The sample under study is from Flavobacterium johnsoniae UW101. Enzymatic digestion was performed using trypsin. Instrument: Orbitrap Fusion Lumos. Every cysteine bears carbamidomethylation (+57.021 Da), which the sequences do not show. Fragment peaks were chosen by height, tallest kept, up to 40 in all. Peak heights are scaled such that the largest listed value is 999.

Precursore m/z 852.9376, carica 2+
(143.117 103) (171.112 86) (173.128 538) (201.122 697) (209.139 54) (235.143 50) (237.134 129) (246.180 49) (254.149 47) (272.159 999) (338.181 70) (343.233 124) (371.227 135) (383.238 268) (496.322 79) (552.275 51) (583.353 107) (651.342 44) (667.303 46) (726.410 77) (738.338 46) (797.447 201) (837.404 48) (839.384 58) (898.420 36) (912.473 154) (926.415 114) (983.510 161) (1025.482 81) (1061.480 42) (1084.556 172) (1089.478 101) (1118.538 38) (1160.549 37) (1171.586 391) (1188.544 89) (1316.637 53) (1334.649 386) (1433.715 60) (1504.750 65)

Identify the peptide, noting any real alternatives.
TVAVYSTADAE(me)SLHVK
Confidence: probable, 90%

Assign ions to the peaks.
143.12 → internal VA-CO
171.11 → internal VA
173.13 → a2
201.12 → b2
209.14 → internal HV-CO
237.13 → internal HV
246.18 → y2
254.15 → b3-H2O
272.16 → b3
338.18 → internal SLH
343.23 → a4
371.23 → b4
383.24 → y3
496.32 → y4
583.35 → y5
726.41 → y6
797.45 → y7
912.47 → y8
983.51 → y9
1084.56 → y10
1171.59 → y11
1316.64 → y12-H2O
1334.65 → y12
1433.72 → y13
1504.75 → y14

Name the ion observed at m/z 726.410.
That peak, m/z 726.410, is y6: the last 6 residues (ESLHVK), charge 1+.